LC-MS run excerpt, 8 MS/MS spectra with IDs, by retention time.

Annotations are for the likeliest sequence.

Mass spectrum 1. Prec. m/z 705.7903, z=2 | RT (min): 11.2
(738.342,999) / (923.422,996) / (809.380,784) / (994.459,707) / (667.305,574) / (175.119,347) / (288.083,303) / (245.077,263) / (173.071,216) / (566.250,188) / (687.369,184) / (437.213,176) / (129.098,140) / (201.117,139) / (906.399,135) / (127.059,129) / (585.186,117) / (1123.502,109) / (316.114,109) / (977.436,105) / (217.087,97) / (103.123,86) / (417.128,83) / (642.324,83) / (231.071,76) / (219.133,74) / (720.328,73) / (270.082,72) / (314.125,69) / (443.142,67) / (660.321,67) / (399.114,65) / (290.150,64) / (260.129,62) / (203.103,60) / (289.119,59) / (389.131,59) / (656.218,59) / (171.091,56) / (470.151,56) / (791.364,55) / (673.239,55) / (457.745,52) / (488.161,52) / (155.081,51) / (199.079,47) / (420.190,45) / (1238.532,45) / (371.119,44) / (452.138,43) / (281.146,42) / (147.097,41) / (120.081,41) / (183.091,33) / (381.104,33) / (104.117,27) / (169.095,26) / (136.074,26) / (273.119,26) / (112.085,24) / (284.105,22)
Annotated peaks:
m/z 120.081: imm F
m/z 175.119: y1
m/z 245.077: DE internal
m/z 273.119: y2-17
m/z 288.083: b3
m/z 316.114: DEA internal
m/z 389.131: a4
m/z 399.114: b4-18
m/z 417.128: b4
m/z 420.190: y3-17
m/z 437.213: y3
m/z 470.151: b5-18
m/z 488.161: b5
m/z 656.218: b7-17
m/z 667.305: y5
m/z 673.239: b7
m/z 720.328: y6-18
m/z 738.342: y6
m/z 791.364: y7-18
m/z 809.380: y7
m/z 906.399: y8-17
m/z 923.422: y8
m/z 977.436: y9-17
m/z 994.459: y9
m/z 1123.502: y10
m/z 1238.532: y11
Peptide call: GDDEANAATEFDR
Conf.: 0.99
Modifications: none; Theoretical neutral mass: 1409.5695 Da; Precursor mass error: -2.5 ppm; Bonds covered: 9 of 12

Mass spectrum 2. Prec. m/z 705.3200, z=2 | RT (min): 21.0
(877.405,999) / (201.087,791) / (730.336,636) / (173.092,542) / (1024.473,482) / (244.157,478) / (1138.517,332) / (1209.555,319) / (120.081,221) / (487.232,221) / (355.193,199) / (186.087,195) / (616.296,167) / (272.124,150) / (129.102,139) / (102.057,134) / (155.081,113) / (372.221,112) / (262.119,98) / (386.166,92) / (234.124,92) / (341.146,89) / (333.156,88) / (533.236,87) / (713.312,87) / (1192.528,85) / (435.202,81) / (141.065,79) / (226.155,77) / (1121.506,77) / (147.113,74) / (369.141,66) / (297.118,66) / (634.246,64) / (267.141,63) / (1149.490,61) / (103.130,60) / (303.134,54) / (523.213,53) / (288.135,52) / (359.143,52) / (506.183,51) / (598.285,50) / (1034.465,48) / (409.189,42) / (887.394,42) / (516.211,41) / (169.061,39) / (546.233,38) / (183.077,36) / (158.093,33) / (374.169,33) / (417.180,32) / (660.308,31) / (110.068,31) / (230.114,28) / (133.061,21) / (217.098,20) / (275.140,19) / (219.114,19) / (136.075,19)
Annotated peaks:
m/z 120.081: imm F
m/z 129.102: y1-18
m/z 147.113: y1
m/z 158.093: AN-28 internal
m/z 173.092: a2
m/z 183.077: b2-18
m/z 186.087: AN internal
m/z 201.087: b2
m/z 226.155: y2-18
m/z 234.124: NF-28 internal
m/z 262.119: NF internal
m/z 272.124: b3
m/z 333.156: ANF internal
m/z 341.146: DQP internal
m/z 369.141: b4-17
m/z 372.221: y3
m/z 386.166: b4
m/z 409.189: NFF internal
m/z 516.211: b5-17
m/z 533.236: b5
m/z 598.285: y5-18
m/z 616.296: y5
m/z 713.312: y6-17
m/z 730.336: y6
m/z 877.405: y7
m/z 1024.473: y8
m/z 1138.517: y9
m/z 1192.528: y10-17
m/z 1209.555: y10
Peptide call: AEANFFNEDQPK
Conf.: 0.99
Modifications: none; Theoretical neutral mass: 1408.6259 Da; Precursor mass error: -0.3 ppm; Bonds covered: 8 of 11

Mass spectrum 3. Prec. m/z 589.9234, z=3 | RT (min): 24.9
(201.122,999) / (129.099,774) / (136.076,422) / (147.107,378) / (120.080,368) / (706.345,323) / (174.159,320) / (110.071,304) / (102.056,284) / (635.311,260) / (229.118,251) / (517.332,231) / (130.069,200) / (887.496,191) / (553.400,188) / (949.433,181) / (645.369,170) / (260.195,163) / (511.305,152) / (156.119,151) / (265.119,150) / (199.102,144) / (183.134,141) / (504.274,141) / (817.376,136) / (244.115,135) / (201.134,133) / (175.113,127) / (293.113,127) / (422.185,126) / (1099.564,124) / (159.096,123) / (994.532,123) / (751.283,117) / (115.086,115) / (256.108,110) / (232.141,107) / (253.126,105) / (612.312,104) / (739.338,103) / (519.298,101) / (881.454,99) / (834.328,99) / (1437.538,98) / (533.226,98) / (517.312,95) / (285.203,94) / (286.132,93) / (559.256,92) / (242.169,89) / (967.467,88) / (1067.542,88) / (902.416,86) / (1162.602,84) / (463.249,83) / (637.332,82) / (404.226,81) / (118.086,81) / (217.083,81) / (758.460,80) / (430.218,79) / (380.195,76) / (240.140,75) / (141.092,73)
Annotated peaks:
m/z 102.056: imm E
m/z 201.122: a2
m/z 229.118: b2
m/z 260.195: y2
m/z 504.274: y4
m/z 635.311: y5
m/z 706.345: y6
m/z 817.376: y7-17
m/z 949.433: y8
Peptide call: DIGSESTEDQAMEDIK
Conf.: 0.90
Modifications: none; Theoretical neutral mass: 1766.7516 Da; Precursor mass error: -1.8 ppm; Bonds covered: 6 of 15

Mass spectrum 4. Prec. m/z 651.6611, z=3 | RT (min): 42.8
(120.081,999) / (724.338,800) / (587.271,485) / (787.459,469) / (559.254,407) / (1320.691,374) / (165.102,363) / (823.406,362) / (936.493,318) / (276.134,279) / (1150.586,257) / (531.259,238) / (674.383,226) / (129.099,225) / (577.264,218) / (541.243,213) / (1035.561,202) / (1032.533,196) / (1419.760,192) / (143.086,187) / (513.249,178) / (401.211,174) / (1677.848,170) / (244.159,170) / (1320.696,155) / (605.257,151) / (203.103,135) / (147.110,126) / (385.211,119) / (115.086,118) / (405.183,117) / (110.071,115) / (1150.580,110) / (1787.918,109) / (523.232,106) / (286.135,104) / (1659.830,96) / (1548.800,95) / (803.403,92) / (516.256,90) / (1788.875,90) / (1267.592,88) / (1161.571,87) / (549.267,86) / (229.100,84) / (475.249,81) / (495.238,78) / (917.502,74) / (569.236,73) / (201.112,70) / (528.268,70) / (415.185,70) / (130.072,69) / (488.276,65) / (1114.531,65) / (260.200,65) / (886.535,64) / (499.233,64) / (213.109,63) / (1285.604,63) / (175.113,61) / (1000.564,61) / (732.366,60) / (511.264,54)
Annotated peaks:
m/z 110.071: imm H
m/z 120.081: imm F
m/z 201.112: y3^2
m/z 276.134: b2
m/z 385.211: VGLD internal
m/z 401.211: y3
m/z 415.185: EEVG internal
m/z 724.338: y6
m/z 803.403: b7
m/z 823.406: y7
m/z 936.493: y8
m/z 1035.561: y9
m/z 1150.586: y10
m/z 1320.691: y12
m/z 1419.760: y13
m/z 1548.800: y14
m/z 1659.830: y15-18
m/z 1677.848: y15
m/z 1788.875: y16-17
Peptide call: FQEEVGLDVLVHGEPER
Conf.: 0.99
Modifications: none; Theoretical neutral mass: 1951.9640 Da; Precursor mass error: -1.3 ppm; Bonds covered: 10 of 16

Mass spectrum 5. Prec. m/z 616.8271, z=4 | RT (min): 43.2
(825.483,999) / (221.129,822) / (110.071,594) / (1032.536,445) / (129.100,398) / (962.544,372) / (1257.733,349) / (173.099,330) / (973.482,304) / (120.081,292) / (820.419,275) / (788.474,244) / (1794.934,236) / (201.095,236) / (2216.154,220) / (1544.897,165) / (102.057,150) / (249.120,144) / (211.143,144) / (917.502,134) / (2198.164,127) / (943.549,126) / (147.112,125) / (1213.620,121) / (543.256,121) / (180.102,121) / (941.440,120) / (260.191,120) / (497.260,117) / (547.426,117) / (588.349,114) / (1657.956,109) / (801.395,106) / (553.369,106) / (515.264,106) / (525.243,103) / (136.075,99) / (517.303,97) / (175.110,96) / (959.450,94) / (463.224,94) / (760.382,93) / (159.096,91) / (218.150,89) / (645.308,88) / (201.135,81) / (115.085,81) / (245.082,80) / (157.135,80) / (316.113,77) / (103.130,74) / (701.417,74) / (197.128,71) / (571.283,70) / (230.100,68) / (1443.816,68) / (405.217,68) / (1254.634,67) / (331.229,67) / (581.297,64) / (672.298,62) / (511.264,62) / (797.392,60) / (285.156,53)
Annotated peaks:
m/z 102.057: imm E
m/z 110.071: imm H
m/z 120.081: imm F
m/z 136.075: imm Y
m/z 197.128: VP internal
m/z 211.143: PI internal
m/z 221.129: a2
m/z 249.120: b2
m/z 405.217: y3
m/z 543.256: YEHL internal
m/z 820.419: b14^2
m/z 825.483: y7
m/z 962.544: y8
m/z 1257.733: y11
m/z 1443.816: y13
m/z 1544.897: y14
m/z 1657.956: y15
m/z 2198.164: y19-18
m/z 2216.154: y19
Peptide call: TFEYEHLTSVPVVHPIPITER
Conf.: 0.90
Modifications: none; Theoretical neutral mass: 2463.2798 Da; Precursor mass error: -0.2 ppm; Bonds covered: 8 of 20

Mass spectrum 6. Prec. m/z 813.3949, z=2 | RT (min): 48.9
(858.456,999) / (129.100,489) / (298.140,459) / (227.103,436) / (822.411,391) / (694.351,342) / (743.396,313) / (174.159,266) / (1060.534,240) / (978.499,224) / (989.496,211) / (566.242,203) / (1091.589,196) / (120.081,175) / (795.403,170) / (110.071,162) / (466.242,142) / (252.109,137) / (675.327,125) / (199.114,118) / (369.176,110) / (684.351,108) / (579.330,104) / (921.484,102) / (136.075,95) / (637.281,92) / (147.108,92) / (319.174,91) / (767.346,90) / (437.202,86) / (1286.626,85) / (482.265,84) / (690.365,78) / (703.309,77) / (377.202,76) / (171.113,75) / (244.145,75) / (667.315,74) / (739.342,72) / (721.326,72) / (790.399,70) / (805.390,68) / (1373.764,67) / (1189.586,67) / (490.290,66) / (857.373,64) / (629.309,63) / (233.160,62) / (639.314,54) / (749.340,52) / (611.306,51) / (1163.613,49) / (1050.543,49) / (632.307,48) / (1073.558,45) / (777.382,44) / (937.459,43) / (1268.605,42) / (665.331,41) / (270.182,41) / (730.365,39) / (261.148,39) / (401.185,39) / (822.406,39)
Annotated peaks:
m/z 298.140: PEA internal
m/z 369.176: PAAE internal
m/z 377.202: y3
m/z 437.202: b4
m/z 490.290: y4
m/z 566.242: b5
m/z 637.281: b6
m/z 690.365: y6
m/z 743.396: y7-18
m/z 858.456: y8
m/z 989.496: y9
m/z 1060.534: y10
m/z 1189.586: y11
m/z 1286.626: y12
Peptide call: (-17.03)-QDLPEAMPAAEITEK
Conf.: 0.90
Modifications: cyclisation to pyroglutamate on the N-terminus; Theoretical neutral mass: 1624.7654 Da; Precursor mass error: +6.0 ppm; Bonds covered: 8 of 14

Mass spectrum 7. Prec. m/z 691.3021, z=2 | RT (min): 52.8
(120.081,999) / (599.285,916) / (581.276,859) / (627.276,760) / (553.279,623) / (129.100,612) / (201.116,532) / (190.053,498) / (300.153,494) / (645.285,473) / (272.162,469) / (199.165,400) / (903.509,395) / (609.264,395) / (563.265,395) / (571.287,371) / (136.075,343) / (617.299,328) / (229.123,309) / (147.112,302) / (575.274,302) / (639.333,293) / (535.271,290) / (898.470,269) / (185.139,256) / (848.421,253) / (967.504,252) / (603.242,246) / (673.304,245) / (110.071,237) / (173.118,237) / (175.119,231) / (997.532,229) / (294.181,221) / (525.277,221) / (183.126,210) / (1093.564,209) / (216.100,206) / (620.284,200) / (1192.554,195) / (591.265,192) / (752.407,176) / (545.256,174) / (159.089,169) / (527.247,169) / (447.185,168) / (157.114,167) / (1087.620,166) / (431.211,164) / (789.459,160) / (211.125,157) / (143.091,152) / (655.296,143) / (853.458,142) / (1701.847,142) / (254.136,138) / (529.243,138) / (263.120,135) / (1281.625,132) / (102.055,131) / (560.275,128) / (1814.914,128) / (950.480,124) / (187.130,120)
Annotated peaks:
m/z 102.055: imm E
m/z 120.081: imm F
m/z 136.075: imm Y
m/z 147.112: y1
m/z 190.053: b1
m/z 294.181: y2
m/z 848.421: y6
m/z 1192.554: y9
Peptide call: (+42.01)-M(+15.99)NTEYDYLFK
Conf.: 0.90
Modifications: acetylation on the N-terminus and oxidation on M1; Theoretical neutral mass: 1380.5908 Da; Precursor mass error: -0.8 ppm; Bonds covered: 4 of 9
Another precursor seems to contribute: EVALNTIIFM(+15.99)GR [z=2] - y1 175.119, b3 300.153, y6 752.407, y7 853.458, y8 967.504

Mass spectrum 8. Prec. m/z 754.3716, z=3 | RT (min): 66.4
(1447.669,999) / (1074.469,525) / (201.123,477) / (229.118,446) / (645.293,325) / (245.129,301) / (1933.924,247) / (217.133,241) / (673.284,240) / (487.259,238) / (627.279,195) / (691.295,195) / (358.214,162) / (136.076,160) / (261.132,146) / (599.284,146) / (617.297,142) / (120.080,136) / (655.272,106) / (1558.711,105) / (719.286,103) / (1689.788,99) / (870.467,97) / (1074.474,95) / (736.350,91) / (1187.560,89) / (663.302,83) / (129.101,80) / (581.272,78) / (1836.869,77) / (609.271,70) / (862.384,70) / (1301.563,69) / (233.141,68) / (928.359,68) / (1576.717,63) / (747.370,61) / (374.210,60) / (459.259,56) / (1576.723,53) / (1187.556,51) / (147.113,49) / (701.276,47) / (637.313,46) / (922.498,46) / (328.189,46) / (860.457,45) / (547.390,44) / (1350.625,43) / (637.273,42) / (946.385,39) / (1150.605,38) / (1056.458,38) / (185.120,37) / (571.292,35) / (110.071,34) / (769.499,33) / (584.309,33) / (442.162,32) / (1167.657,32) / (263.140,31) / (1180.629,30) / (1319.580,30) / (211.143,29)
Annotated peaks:
m/z 120.080: imm F
m/z 129.101: y1-18
m/z 136.076: imm Y
m/z 147.113: y1
m/z 201.123: a2
m/z 211.143: LP internal
m/z 217.133: PF-28 internal
m/z 229.118: b2
m/z 245.129: PF internal
m/z 328.189: b3
m/z 358.214: PFL internal
m/z 374.210: PYL internal
m/z 487.259: PFLE internal
m/z 584.309: PFLEP internal
m/z 627.279: PDEER internal
m/z 747.370: PFLEPY internal
m/z 862.384: y7
m/z 1056.458: y9-18
m/z 1074.469: y9
m/z 1187.556: y10
m/z 1350.625: y11
m/z 1447.669: y12
m/z 1558.711: y13-18
m/z 1576.717: y13
m/z 1689.788: y14
m/z 1836.869: y15
m/z 1933.924: y16
Peptide call: DLVPFLEPYLPDEERDADK
Conf.: 0.99
Modifications: none; Theoretical neutral mass: 2260.0899 Da; Precursor mass error: +1.3 ppm; Bonds covered: 11 of 18

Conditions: Protease used: trypsin.